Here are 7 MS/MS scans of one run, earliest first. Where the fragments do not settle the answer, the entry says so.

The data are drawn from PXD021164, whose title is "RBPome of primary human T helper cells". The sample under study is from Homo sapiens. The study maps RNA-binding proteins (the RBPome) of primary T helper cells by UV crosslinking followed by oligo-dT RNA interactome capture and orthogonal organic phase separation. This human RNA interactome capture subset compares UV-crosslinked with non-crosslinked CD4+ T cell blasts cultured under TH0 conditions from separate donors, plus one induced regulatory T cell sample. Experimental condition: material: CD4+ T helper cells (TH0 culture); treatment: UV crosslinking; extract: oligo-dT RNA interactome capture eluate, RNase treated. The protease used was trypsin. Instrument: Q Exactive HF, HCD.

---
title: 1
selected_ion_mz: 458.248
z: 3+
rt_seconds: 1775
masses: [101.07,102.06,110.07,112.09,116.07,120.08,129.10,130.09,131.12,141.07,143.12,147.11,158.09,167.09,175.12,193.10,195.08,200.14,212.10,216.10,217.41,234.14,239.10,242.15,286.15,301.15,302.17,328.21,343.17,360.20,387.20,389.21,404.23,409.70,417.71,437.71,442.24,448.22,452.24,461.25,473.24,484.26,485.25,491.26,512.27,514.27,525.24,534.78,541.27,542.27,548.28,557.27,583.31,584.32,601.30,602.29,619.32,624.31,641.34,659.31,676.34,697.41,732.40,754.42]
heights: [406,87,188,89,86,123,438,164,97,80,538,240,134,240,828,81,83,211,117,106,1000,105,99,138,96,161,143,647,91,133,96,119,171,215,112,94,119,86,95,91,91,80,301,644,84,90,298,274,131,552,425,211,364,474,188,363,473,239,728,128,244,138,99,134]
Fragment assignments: 175.12: y1 +R, 404.23: y3 +TQ, 491.26: y4 +S, 619.32: y5 +Q, 732.40: y6 +L, 542.27: b4, 641.34: b5 +V, 754.42: b6 +L, 158.09: y1-NH3, 286.15: y2-NH3, 387.20: y3-NH3, 602.29: y5-NH3, 301.15: y5-H2O²⁺, 525.24: b4-NH3, 624.31: b5-NH3, 101.07: a1, 514.27: a4, 452.24: precursor-H2O³⁺, 216.10: internal QS, 242.15: internal LQ, 112.09: imm(R-NH3)
Candidates, best first:
* QRAE[+57.0215]VLQSTQR: 0.50
* [+57.0215]-QRAEVLQSTQR: 0.20
Precursor neutral mass: 1371.722 Da

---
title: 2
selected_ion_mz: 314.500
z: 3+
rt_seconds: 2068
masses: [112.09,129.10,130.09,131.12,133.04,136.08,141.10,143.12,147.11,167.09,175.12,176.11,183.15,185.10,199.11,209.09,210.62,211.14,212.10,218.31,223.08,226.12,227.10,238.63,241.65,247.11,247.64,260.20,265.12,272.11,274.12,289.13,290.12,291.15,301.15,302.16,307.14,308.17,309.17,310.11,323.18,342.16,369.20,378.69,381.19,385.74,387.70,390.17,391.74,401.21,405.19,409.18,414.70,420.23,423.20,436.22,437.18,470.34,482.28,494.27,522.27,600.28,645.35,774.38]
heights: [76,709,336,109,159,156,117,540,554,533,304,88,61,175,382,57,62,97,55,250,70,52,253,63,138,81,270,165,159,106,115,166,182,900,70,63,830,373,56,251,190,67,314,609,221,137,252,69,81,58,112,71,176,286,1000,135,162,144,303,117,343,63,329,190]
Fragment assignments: 147.11: y1 +K, 307.14: y2 +C[+57.0215], 420.23: y3 +L, 210.62: y3²⁺, 414.70: y6²⁺ +H[+57.0215]DV, 308.17: b2 +IH[+57.0215], 423.20: b3 +D, 212.10: b3²⁺, 522.27: b4 +V, 129.10: y1-H2O, 130.09: y1-NH3, 289.13: y2-H2O, 290.12: y2-NH3, 405.19: b3-H2O, 309.17: b5-H2O²⁺, 409.18: internal H[+57.0215]DV, 133.04: imm(C(cam))
Candidates, best first:
* IH[+57.0215]DVLC[+57.0215]K: 0.75
Precursor neutral mass: 940.478 Da

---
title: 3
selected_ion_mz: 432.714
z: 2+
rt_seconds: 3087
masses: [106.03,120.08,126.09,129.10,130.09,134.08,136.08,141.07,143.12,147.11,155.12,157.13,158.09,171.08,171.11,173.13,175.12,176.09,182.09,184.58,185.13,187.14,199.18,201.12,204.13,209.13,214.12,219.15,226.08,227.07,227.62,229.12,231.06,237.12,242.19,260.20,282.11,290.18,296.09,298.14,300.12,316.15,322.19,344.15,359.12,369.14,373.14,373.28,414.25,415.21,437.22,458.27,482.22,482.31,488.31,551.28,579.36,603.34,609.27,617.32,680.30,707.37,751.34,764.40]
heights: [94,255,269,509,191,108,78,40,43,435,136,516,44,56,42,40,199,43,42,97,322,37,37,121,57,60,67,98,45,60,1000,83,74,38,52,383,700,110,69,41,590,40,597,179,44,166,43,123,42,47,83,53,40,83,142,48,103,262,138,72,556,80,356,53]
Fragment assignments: 175.12: y1 +R, 322.19: y2 +F, 437.22: y3 +D, 609.27: y4 +D[+57.0215], 680.30: y5 +A, 751.34: y6 +A, 185.13: b2 +LA, 158.09: y1-NH3, 157.13: a2, 359.12: internal AD[+57.0215]D, 120.08: imm(F)
Candidates, best first:
* LAAD[+57.0215]DFR: 0.70
Precursor neutral mass: 863.413 Da

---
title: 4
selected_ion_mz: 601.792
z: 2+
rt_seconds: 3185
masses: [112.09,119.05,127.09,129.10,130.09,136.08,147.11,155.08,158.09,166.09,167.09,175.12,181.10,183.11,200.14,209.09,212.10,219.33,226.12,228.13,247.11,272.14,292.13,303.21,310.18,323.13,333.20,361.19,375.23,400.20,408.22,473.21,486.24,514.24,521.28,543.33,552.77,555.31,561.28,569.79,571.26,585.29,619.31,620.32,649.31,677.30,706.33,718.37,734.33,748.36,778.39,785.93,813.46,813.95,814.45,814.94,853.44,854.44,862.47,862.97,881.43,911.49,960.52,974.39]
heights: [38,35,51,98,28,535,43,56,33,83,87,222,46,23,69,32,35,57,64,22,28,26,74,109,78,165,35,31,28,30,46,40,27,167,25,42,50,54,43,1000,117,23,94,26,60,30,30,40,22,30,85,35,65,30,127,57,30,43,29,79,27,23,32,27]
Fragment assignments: 175.12: y1 +R, 361.19: b2 +[+57.0215]-RF, 718.37: b5 +PPY, 881.43: b6 +Y, 158.09: y1-NH3, 778.39: y6-CH4SO, 333.20: a2, 853.44: a6, 569.79: precursor-CH4SO²⁺, 112.09: imm(R-NH3), 136.08: imm(Y)
Candidates, best first:
* [+57.0215]-RFPPYYM[+15.9949]R: 0.50
Precursor neutral mass: 1201.569 Da

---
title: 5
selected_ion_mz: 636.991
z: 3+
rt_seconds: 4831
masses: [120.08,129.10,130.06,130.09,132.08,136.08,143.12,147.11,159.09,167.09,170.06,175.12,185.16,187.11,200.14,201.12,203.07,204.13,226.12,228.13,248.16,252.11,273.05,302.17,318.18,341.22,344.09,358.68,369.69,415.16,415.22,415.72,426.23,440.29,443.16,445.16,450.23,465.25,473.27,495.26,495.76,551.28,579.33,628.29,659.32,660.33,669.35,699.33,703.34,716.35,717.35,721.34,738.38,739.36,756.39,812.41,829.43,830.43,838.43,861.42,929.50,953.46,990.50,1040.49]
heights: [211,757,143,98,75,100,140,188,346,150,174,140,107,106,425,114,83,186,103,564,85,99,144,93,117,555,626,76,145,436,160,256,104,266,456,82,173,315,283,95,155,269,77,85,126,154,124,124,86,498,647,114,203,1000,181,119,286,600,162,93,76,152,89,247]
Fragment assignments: 175.12: y1 +R, 450.23: y4 +TSS, 551.28: y5 +T, 739.36: y7 +TS, 838.43: y8 +V, 953.46: y9 +D, 1040.49: y10 +S, 228.13: b2 +[+57.0215]-VA, 341.22: b3 +L, 440.29: b4 +V, 756.39: b7 +NDS, 721.34: y7-H2O, 738.38: b7-H2O, 129.10: a1, 200.14: a2, 415.22: internal LSDV
Candidates, best first:
* [+57.0215]-VALVNDSLSDVTSTTSSR: 0.75
Precursor neutral mass: 1907.951 Da

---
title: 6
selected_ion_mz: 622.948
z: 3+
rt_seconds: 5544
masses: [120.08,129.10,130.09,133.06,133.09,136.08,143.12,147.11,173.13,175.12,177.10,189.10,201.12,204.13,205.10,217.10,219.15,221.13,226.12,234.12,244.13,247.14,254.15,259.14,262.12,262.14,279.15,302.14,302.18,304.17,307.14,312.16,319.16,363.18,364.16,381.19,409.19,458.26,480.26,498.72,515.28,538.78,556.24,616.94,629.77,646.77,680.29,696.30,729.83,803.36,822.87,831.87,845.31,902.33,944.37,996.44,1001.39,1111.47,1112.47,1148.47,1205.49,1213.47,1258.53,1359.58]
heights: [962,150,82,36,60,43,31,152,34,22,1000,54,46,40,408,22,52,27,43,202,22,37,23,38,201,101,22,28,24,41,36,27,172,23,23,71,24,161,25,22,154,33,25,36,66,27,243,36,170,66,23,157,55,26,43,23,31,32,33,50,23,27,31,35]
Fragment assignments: nothing assigned
Candidates, best first: not identified
Precursor neutral mass: 1865.822 Da

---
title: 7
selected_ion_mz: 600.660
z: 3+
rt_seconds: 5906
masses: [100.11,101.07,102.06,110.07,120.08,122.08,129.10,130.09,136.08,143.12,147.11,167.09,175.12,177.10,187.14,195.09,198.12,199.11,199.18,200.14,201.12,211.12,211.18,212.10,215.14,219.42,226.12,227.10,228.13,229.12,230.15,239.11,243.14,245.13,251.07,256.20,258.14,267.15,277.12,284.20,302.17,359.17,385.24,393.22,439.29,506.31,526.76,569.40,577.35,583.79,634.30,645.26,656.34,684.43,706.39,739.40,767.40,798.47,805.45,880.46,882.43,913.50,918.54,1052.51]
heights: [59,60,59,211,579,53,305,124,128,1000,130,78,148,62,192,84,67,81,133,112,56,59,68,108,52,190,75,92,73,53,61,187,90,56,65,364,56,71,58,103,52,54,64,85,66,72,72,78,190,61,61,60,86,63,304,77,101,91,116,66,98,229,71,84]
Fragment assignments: 175.12: y1 +R, 393.22: y3 +AF, 506.31: y4 +L, 577.35: y5 +A, 706.39: y6 +E, 805.45: y7 +V, 918.54: y8 +L, 243.14: b2 +[+57.0215]-GK, 656.34: b6, 882.43: b8 +PE, 226.12: b2-NH3, 101.07: imm(Q), 102.06: imm(E), 120.08: imm(F)
Candidates, best first:
* [+57.0215]-GKSPQTPELVEALAFR: 0.70
Precursor neutral mass: 1798.958 Da